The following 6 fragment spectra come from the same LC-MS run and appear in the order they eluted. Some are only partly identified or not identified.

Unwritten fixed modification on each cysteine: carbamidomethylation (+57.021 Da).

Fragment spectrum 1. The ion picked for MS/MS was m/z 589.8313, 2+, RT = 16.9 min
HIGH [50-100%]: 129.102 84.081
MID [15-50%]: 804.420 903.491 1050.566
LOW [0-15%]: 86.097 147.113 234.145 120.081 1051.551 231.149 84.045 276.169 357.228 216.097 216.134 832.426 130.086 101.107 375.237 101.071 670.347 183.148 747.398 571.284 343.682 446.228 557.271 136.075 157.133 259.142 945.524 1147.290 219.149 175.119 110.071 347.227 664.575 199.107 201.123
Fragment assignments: none made
Candidate peptides: unidentified

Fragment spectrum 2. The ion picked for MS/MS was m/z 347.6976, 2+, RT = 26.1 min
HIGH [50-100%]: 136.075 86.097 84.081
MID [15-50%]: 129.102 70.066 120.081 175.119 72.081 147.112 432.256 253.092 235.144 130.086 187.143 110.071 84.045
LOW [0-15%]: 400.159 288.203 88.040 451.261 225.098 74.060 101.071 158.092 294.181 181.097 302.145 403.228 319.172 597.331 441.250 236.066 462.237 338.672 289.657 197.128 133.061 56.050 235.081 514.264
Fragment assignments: none made
Candidate peptides: no reliable match

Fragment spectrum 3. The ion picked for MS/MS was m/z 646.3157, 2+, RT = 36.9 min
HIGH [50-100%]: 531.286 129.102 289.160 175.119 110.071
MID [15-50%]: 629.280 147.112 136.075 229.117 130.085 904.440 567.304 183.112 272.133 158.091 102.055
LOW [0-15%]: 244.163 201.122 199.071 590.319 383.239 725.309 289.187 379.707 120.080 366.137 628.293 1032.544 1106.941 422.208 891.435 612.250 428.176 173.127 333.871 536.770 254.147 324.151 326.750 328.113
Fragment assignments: none made
Candidate peptides: unassigned

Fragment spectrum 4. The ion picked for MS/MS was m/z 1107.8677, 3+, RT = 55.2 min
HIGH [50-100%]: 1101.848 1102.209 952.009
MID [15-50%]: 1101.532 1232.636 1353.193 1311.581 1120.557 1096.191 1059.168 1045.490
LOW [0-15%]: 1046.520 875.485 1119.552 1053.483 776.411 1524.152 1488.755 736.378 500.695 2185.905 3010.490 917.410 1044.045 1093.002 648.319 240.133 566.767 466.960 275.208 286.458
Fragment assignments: none made
Candidate peptides: unassigned

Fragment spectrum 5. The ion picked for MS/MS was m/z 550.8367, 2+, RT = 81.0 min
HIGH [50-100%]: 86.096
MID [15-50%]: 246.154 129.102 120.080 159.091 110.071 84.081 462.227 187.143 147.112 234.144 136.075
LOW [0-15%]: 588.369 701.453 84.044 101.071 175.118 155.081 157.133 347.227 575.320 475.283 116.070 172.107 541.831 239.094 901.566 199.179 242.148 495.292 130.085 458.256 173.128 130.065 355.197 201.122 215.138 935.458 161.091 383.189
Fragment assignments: none made
Candidate peptides: no reliable match

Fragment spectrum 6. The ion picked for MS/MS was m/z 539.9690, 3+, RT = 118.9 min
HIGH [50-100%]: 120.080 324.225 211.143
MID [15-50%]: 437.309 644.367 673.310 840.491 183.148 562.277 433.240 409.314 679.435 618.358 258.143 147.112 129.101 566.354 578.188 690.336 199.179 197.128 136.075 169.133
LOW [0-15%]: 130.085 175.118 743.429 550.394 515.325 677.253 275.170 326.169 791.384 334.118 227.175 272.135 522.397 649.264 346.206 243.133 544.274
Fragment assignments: none made
Candidate peptides: none found
A peptide near this m/z would explain some peaks: LPLIIEFTQESAQK, charge 3, m/z 539.64; its peaks: 147.112 -> y1, 211.143 -> b2, 275.170 -> y2, 324.225 -> b3, 346.206 -> y3, 433.240 -> y4, 437.309 -> b4, 550.394 -> b5, 679.435 -> b6, 791.384 -> y7

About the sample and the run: Derived from Mytilus edulis. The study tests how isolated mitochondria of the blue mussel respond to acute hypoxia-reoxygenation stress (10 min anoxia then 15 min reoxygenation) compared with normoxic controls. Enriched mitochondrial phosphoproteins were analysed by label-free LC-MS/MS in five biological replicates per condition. Sample details: material: digestive gland mitochondria; extract: phosphoprotein enrichment; treatment: normoxic control. The proteins underwent trypsin digestion. MS instrument: Q Exactive.